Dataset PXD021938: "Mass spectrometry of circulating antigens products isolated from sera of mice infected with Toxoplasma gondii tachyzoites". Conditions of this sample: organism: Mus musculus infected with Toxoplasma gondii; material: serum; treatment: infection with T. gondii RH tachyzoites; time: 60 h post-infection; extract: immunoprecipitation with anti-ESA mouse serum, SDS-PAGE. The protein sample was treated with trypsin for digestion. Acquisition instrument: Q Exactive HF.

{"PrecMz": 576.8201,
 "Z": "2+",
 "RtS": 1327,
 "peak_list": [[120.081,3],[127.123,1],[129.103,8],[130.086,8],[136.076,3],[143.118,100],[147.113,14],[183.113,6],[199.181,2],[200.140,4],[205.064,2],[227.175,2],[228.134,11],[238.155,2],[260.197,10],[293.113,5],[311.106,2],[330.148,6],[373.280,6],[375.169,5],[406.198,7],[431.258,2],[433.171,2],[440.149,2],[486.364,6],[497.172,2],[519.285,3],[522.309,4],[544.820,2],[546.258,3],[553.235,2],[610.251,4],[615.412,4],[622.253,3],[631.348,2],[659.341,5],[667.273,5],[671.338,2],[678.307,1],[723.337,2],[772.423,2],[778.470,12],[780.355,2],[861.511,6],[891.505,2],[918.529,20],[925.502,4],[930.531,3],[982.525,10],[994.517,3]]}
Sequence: [Carbamidomethyl]-LGM[Oxidation]YELLLK (fairly high)
Mods: carbamidomethylation on the N-terminus and oxidation on M3
Error: -0.3 ppm
Cleavages seen: 8 of 8
Fragment annotation:
y1 147.11
y2 260.20
y3 373.28
y4 486.36
y5 615.41
y6 778.47
y7 925.50
y8 982.53
b2 228.13
b3 375.17
b5 667.27
b6 780.36
y1-H2O 129.10
y1-NH3 130.09
y7-CH4SO 861.51
y8-CH4SO 918.53
a1 143.12
a2 200.14
precursor-CH4SO^2 544.82
int. LL-CO 199.18
int. GM[Oxidation] 205.06
int. LL 227.18
int. YE 293.11
int. M[Oxidation]Y 311.11
int. YEL 406.20
int. M[Oxidation]YE 440.15
int. GM[Oxidation]YE 497.17
int. M[Oxidation]YEL 553.24
Imm-Y 136.08